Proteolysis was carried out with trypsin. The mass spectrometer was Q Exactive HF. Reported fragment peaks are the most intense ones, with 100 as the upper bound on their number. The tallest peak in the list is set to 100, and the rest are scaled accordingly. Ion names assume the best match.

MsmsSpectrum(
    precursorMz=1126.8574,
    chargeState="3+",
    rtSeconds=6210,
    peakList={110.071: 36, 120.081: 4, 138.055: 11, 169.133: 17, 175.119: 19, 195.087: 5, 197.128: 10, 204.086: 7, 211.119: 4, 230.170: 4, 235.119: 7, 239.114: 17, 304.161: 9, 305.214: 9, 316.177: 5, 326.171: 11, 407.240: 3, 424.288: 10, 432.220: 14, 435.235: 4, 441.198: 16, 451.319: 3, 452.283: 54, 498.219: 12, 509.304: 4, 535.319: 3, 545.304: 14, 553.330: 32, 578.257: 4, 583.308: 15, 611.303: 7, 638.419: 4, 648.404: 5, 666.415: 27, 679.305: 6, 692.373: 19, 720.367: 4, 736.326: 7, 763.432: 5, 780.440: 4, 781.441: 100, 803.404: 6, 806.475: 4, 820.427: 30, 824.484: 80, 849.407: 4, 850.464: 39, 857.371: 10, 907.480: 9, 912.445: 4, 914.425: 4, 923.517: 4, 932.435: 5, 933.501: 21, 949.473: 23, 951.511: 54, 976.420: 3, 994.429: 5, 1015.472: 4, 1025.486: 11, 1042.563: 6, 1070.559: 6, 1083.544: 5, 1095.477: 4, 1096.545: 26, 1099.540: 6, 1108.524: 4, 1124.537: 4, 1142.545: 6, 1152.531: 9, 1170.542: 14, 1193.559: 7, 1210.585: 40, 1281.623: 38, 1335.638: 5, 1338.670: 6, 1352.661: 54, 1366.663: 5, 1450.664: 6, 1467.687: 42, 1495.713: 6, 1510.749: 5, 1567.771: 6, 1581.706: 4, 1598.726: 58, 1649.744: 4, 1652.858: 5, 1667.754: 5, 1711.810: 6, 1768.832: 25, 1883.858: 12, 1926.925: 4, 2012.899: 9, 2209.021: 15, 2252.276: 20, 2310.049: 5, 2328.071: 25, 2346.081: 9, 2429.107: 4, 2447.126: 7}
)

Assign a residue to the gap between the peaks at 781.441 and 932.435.
The difference is 150.994, which corresponds to cysteine (C) with trioxidation, residue mass 150.994.

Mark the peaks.
y1 at 175.119; y2 at 304.161; y3 at 432.220; y4 at 545.304; y5 at 692.373; y6 at 820.427; y7 at 949.473; y8 at 1096.545; y9 at 1210.585; y10 at 1281.623; y11 at 1352.661; y12 at 1467.687; y13 at 1598.726; y14 at 1711.810; y15 at 1768.832; y16 at 1883.858; y17 at 2012.899; y19 at 2209.021; y20 at 2346.081; y21 at 2447.126; b1 at 452.283; b2 at 553.330; b3 at 666.415; b4 at 781.441; b5 at 932.435; b7 at 1170.542; b9 at 1366.663; b10 at 1495.713; b12 at 1667.754; y6-NH3 at 803.404; y9-NH3 at 1193.559; y11-NH3 at 1335.638; y12-NH3 at 1450.664; y13-NH3 at 1581.706; y20-H2O at 2328.071; y21-H2O at 2429.107; b2-H2O at 535.319; b3-H2O at 648.404; b4-H2O at 763.432; b5-H2O at 914.425; b6-H2O at 1015.472; b7-H2O at 1152.531; b12-H2O at 1649.744; a1 at 424.288; a3 at 638.419; a7 at 1142.545; a9 at 1338.670; PV-CO internal at 169.133; PV internal at 197.128; TH-CO internal at 211.119; HP internal at 235.119; TH internal at 239.114; PVE internal at 326.171; THPV internal at 435.235; PVED internal at 441.198; PVEDG internal at 498.219; PVEDGI internal at 611.303; imm H at 110.071; imm F at 120.081; tag ion at 305.214

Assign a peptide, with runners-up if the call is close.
{"(tmtpro)-FTLDC(triox)THPVEDGIMDAANFEQFLQER": "90%"}

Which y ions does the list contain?
y1, y2, y3, y4, y5, y6, y7, y8, y9, y10, y11, y12, y13, y14, y15, y16, y17, y19, y20 and y21.

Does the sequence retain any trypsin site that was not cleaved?
No site was missed.

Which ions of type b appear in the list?
b1, b2, b3, b4, b5, b7, b9, b10 and b12.

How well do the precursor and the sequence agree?
Calc. m/z 1126.8574, error 0.0 ppm.